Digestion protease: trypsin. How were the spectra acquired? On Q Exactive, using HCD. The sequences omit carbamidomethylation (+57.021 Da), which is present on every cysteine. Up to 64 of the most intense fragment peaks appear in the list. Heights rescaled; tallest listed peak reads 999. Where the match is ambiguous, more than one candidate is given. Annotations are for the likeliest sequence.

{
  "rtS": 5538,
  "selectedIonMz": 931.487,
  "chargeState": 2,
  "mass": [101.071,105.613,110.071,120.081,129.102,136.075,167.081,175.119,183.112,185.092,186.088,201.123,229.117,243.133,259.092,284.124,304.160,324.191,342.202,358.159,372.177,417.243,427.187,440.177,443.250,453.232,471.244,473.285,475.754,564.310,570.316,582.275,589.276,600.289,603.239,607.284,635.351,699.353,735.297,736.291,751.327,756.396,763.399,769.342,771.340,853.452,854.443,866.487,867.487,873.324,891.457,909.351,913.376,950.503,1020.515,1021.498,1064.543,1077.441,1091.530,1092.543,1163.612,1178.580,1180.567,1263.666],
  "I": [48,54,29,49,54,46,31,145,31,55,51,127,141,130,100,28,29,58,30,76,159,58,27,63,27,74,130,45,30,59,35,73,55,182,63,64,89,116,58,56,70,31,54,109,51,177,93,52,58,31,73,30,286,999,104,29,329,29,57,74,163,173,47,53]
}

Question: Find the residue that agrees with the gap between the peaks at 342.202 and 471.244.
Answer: The spacing comes out at 129.042. That corresponds to glutamate (E), residue mass 129.043.

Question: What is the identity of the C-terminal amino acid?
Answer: Arginine (R).

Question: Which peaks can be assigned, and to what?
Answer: y1 175.12 | y4 473.29 | y7 756.40 | y8 853.45 | y9 950.50 | y9++ 475.75 | y10 1064.54 | y11 1163.61 | b2 229.12 | b3 342.20 | b4 471.24 | b5 600.29 | b6 699.35 | b3-H2O 324.19 | b4-H2O 453.23 | b5-H2O 582.28 | a2 201.12 | a4 443.25 | internal GQ 186.09 | internal LE 243.13 | internal EE 259.09 | internal PGE 284.12 | internal EEV 358.16 | internal LEE 372.18 | imm(Q) 101.07

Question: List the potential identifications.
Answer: EVLEEVVNPPPGELGQR - confident

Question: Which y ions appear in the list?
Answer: y1, y4, y7, y8, y9, y10 and y11.

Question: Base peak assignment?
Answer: m/z 950.503, ion y9, the last 9 residues (PPPGELGQR), charge 1+.

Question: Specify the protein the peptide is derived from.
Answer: Uncharacterized protein (D9Q98_000921, A0A9D4TZ75), residues 61 to 77.